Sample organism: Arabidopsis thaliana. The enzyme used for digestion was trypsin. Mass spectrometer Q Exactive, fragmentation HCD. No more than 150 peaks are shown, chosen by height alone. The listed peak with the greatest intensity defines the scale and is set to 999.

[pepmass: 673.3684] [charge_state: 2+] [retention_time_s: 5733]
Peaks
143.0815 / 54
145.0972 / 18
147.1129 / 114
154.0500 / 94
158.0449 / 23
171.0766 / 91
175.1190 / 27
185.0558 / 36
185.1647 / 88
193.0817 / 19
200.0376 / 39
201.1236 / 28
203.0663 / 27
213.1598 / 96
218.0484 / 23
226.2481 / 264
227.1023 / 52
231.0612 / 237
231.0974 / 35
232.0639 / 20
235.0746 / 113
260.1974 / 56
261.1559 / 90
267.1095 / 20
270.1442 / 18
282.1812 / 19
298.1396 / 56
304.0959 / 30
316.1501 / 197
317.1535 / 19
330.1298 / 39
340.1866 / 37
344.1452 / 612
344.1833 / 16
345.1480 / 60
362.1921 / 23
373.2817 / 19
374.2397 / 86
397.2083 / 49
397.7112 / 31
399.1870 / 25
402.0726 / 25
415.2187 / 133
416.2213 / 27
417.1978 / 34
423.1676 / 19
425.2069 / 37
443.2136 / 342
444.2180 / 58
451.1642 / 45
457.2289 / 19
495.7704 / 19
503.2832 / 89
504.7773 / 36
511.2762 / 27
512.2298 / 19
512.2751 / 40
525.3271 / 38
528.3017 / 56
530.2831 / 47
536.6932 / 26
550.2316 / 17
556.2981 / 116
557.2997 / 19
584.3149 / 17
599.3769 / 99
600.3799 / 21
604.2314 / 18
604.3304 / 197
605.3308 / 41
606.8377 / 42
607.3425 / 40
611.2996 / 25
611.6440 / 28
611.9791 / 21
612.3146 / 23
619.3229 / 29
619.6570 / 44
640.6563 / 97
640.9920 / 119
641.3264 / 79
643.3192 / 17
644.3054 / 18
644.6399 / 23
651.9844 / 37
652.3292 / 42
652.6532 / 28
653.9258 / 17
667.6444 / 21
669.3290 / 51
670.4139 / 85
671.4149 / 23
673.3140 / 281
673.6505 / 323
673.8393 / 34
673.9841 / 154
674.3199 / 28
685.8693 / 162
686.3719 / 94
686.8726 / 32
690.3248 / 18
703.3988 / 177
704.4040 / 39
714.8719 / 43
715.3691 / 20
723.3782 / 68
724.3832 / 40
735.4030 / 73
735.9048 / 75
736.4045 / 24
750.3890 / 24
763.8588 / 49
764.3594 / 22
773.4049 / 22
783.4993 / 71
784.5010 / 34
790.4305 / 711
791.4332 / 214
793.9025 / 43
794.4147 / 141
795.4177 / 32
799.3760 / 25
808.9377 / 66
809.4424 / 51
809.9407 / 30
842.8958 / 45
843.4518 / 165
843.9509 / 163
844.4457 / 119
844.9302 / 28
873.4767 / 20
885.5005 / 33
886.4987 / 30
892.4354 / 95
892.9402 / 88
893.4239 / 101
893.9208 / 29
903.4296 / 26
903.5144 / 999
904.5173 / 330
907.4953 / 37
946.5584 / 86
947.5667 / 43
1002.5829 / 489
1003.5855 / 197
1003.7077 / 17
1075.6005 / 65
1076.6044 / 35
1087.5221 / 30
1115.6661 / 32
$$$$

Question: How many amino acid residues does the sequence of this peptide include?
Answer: Length: 12 residues.

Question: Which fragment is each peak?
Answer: 147.1129 y1, 185.1647 int IV-CO, 201.1236 int LS, 203.0663 a2, 213.1598 int IV, 231.0612 b2, 231.0974 int TE, 232.0639 b2 M+1, 261.1559 y2, 316.1501 a3, 317.1535 a3 M+1, 344.1452 b3, 344.1833 int TEL, 345.1480 b3 M+1, 374.2397 y3, 415.2187 a4, 416.2213 a4 M+1, 417.1978 int SVTE, 425.2069 b4-H2O, 443.2136 b4, 444.2180 b4 M+1, 503.2832 y4, 528.3017 a5, 556.2981 b5, 557.2997 b5 M+1, 604.3304 y5, 605.3308 y5 M+1, 703.3988 y6, 704.4040 y6 M+1, 773.4049 y7-NH3, 790.4305 y7, 791.4332 y7 M+1, 843.4518 b8, 885.5005 y8-H2O, 886.4987 y8-H2O M+1, 903.5144 y8, 904.5173 y8 M+1, 1002.5829 y9, 1003.5855 y9 M+1, 1115.6661 y10

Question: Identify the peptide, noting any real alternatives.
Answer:
1. N[+0.9840]DIVLSVTELNK (0.98)

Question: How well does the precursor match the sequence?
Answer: The calculated m/z equals 673.3641; accordingly, the error equals +6.4 ppm.

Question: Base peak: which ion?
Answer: m/z: 903.5144 | Ion: y8 | Description: the last 8 residues (LSVTELNK), charge 1+